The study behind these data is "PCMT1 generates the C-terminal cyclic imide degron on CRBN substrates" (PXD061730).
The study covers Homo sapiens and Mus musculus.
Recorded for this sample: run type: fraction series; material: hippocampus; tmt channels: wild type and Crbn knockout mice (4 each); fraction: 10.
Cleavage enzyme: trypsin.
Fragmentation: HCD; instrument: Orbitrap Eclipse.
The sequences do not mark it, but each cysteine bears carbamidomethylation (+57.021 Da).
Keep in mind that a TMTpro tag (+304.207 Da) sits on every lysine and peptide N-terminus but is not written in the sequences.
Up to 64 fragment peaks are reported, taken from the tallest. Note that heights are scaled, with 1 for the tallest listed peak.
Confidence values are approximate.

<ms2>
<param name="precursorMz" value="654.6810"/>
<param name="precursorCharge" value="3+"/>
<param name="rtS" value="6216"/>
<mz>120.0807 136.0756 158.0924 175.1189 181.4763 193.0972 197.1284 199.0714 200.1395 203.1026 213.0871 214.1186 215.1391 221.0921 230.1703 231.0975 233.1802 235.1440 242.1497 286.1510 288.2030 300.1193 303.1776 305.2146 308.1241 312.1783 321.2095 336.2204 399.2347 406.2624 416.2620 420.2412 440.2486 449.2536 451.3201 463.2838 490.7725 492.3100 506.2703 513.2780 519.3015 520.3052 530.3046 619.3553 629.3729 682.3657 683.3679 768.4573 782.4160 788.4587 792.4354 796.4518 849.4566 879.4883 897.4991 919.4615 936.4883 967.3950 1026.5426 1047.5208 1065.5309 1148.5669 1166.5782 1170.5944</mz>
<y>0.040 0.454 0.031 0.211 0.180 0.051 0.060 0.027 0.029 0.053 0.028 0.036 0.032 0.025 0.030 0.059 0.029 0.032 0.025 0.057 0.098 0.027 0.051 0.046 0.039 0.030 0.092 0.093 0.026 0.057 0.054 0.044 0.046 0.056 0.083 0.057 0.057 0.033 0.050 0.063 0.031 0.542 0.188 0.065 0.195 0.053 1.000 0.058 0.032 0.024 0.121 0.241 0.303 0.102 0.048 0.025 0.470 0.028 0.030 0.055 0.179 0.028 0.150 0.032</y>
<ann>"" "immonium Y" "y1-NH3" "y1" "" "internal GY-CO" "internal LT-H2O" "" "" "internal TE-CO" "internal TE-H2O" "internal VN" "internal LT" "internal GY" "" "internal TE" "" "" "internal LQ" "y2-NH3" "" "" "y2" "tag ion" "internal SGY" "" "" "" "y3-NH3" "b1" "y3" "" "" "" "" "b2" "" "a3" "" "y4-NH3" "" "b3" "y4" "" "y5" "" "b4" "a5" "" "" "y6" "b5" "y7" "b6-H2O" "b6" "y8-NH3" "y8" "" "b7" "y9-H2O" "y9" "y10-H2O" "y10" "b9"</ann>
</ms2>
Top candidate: TGGYLTESGYVNLQR
P(correct): 99%
Modified residues: only the fixed ones
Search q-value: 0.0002
Measured neutral mass: 1961.021 Da
Order not shown by the fragments: none